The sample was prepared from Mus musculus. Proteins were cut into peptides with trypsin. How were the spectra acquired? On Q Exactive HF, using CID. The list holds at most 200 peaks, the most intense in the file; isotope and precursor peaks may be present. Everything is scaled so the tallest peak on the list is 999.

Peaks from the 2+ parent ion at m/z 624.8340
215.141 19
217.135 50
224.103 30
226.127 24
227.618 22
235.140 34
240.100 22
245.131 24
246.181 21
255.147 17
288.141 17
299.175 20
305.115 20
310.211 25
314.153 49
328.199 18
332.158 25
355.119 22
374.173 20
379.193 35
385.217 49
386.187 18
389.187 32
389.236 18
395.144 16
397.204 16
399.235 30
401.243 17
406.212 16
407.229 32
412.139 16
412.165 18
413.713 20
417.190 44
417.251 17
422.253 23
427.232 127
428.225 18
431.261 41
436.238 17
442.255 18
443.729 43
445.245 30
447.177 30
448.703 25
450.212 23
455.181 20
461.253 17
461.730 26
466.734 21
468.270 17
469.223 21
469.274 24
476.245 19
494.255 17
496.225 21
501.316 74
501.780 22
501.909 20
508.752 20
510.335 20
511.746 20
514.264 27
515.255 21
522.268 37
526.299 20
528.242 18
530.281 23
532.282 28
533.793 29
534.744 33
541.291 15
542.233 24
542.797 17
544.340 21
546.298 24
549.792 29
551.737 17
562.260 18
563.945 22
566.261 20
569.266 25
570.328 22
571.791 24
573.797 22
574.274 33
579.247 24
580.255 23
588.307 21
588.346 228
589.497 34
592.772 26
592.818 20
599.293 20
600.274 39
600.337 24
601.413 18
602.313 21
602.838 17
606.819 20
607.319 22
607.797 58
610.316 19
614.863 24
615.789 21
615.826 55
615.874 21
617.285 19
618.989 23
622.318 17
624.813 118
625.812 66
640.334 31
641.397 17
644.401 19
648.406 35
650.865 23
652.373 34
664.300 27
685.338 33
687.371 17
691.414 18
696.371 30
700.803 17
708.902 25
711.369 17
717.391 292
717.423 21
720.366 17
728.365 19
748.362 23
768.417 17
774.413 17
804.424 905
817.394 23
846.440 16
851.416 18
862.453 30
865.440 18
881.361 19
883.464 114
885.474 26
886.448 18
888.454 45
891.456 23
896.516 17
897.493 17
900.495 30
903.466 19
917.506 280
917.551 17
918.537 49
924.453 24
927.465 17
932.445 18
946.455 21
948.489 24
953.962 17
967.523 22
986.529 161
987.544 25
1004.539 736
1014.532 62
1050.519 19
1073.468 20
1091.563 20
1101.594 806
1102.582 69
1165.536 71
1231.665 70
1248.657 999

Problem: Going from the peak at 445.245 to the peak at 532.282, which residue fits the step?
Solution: The residue mass of serine (S) is 87.032, which matches the gap of 87.037.

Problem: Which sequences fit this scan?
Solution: FPSISESLVNR
Probability: 0.99
Other possibilities: -

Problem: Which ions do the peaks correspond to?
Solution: 1248.657 -> p+; 804.424 -> y7+; 1101.594 -> y10+; 1004.539 -> y9+; 717.391 -> y6+; 917.506 -> y8+; 588.346 -> y5+; 986.529 -> y9-H2O+; 427.232 -> b4-H2O+; 501.316 -> y4+; 615.826 -> p-H2O++; 217.135 -> a2+; 314.153 -> b3-H2O+; 445.245 -> b4+; 532.282 -> b5+; 514.264 -> b5-H2O+; 332.158 -> b3+; 245.131 -> b2+; 748.362 -> b7+; 570.328 -> y5-H2O+; 417.251 -> a4+; 494.255 -> y9-NH3++